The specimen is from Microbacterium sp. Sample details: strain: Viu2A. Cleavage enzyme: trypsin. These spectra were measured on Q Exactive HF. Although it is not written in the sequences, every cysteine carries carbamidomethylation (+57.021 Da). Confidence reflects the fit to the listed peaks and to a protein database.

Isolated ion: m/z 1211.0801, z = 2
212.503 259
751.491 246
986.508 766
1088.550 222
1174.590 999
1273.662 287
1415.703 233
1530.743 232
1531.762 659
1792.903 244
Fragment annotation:
m/z 1174.590: y11
m/z 986.508: y9
m/z 1273.662: y12
m/z 1415.703: y14
m/z 1530.743: y15
Potential peptides:
1. VADGWTNFDAAVSTPELMGQVGR, 60%
2. other, 40%